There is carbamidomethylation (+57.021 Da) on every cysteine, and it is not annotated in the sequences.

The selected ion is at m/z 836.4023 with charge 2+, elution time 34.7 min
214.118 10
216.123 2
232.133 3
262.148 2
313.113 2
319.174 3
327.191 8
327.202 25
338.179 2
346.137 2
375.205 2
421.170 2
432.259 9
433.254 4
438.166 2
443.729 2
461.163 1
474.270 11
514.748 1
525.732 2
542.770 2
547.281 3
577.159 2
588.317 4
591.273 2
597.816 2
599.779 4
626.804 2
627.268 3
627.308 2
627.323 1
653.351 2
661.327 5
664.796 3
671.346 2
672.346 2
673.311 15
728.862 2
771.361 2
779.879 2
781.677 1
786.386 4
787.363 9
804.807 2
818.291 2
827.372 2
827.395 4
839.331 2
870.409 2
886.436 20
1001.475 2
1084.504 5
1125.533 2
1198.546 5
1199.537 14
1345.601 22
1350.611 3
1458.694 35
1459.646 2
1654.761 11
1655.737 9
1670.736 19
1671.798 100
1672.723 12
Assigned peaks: 319.174: y3 +SGR, 432.259: y4 +L, 547.281: y5 +D, 661.327: y6 +N, 886.436: y8 +PQ, 443.729: y8^2+, 1001.475: y9 +D, 1084.504: y10 +T[-18.0106], 1198.546: y11 +N, 599.779: y11^2+, 1345.601: y12 +F, 673.311: y12^2+, 1458.694: y13 +I, 214.118: b2 +NV, 327.202: b3 +I, 474.270: b4 +F, 588.317: b5 +N, 671.346: b6 +T[-18.0106], 786.386: b7 +D, 1125.533: b10 +PQN, 771.361: y7-H2O, 591.273: y11-NH3^2+, 664.796: y12-NH3^2+, 653.351: b6-H2O, 827.395: precursor-H2O^2+, 313.113: internal-NT[-18.0106]D, 375.205: internal-IFN
Likeliest peptide: NVIFNT[-18.0106]DPQNDLSGR
Assignment confidence: high
Other candidates: -
Modified residues: dehydration on T6
Formula: C71H110N22O25
Intensity explained: 46%
Bonds covered: 10 of 14
Source protein: TonB-dependent receptor (CCNA_01042, A0A0H3C705)
Protein's organism: Caulobacter vibrioides
Observed mass: 1670.790 Da
Residues the ladder does not order: N1-V2, P8-Q9, S13-R15

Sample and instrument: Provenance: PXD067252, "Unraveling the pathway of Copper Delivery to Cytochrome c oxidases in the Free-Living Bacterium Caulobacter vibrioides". Species of origin: Caulobacter vibrioides NA1000. Conditions of this sample: strain: NA1000; material: whole cells. Protease used: trypsin. Analysis was carried out on timsTOF Pro.